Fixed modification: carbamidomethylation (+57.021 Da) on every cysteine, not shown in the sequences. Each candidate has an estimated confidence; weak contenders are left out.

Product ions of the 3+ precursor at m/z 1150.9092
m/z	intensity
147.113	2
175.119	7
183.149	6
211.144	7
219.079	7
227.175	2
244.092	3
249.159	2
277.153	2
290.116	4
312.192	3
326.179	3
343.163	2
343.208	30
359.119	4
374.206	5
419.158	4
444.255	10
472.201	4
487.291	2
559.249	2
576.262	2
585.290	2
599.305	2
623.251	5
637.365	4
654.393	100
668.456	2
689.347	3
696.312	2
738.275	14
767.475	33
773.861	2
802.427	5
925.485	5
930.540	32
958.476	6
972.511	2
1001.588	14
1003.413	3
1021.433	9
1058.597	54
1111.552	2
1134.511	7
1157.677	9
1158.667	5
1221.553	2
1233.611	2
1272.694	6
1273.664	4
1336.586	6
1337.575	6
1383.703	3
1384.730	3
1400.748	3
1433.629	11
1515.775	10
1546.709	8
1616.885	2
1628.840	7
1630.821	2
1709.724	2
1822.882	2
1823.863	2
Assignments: y1 +R 175.119 | y3 +PA 343.208 | y4 +T 444.255 | y6 +PL 654.393 | y7 +L 767.475 | y8 +Y 930.540 | y10 +GA 1058.597 | y11 +V 1157.677 | y12 +D 1272.694 | y13 +Q 1400.748 | y14 +D 1515.775 | b2 +M[Oxidation]A 219.079 | b3 +A 290.116 | b4 +E 419.158 | b6 +GF 623.251 | b7 +D 738.275 | b10 +PSV 1021.433 | b11 +L 1134.511 | b12 +S 1221.553 | b14 +DP 1433.629 | b15 +L 1546.709 | y3-NH3 326.179 | y6-NH3 637.365 | b6-CH4SO 559.249 | b10-H2O 1003.413 | int(PL-CO) 183.149 | int(PL) 211.144 | int(IL) 227.175 | int(DQ) 244.092 | int(LY-CO) 249.159 | int(LY) 277.153 | int(PLT) 312.192 | int(QDV) 343.163 | int(DQD) 359.119 | int(PLY) 374.206 | int(LDQD) 472.201 | int(PLYI) 487.291 | int(PSVLSD) 599.305
Candidate: M[Oxidation]AAEGFDPSVLSDPLYILDQDVGAYLPLTPAR [99%]
PTMs: oxidation on M1; From protein: long-chain-fatty-acid--CoA ligase (Slc27a3, G3HC13); Species: Cricetulus griseus; Order not fixed by the main ion series: M1-A2, G5-F6, P8-V10, D13-P14, Y16-L18, G23-A24, P27-L28, P30-A31

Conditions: The specimen is from Cricetulus griseus. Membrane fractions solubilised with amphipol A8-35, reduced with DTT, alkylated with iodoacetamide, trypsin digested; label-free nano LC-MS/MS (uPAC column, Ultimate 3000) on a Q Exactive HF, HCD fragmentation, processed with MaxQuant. Protease: trypsin. The peptides were measured on Q Exactive HF. The peak lists were processed by MaxQuant, which moves fragments of known charge to their 1+ m/z.